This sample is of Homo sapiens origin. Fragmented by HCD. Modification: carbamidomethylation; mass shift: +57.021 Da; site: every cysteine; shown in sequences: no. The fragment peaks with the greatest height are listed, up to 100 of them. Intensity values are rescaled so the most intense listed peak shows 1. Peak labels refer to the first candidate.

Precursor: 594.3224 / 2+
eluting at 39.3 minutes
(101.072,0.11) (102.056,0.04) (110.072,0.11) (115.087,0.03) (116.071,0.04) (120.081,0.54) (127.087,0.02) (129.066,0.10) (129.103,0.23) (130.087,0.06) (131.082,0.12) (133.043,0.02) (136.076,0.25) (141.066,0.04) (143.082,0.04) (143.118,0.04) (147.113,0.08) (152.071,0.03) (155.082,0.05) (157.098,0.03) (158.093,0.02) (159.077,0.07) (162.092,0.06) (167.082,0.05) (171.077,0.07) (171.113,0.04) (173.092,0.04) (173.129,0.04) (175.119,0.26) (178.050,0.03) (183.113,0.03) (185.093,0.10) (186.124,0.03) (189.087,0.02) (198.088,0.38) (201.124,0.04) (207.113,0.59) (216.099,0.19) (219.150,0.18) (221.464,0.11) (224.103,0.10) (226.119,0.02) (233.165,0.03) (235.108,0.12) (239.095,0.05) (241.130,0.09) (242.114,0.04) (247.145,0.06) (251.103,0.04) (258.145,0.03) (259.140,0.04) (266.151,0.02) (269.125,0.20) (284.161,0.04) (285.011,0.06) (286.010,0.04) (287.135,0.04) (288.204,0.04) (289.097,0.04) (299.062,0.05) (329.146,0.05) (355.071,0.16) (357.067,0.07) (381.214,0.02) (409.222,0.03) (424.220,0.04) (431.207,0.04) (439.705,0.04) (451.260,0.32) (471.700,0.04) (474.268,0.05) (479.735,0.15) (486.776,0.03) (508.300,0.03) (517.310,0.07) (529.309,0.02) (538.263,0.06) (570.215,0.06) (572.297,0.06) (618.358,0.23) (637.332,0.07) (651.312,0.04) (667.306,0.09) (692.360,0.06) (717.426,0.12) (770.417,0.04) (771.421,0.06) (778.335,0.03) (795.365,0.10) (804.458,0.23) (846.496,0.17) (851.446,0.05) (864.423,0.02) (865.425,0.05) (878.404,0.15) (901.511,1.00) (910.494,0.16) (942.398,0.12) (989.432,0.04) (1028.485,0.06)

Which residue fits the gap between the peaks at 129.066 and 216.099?
For a gap of 87.033, the match is serine (S), with residue mass 87.032.

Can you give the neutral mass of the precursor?
Using (m/z − 1.00728) × 2, the mass is 1186.630 Da.

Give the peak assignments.
y9	901.511
b3-18	198.088
y9(2+)	451.260
y1	175.119
y6	618.358
y8	804.458
b4-18	269.125
b3	216.099
y7	717.426
a2	101.072
b2	129.066
y5	517.310
b4	287.135
y2	288.204
int. PSV	284.161
a4	259.140
y10(2+)	486.776
y1-17	158.093
int. PSV-18	266.151

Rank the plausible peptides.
{"GASAPSVTSAALR": "very strong"}

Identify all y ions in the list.
y1, y2, y5, y6, y7, y8, y9 and y10.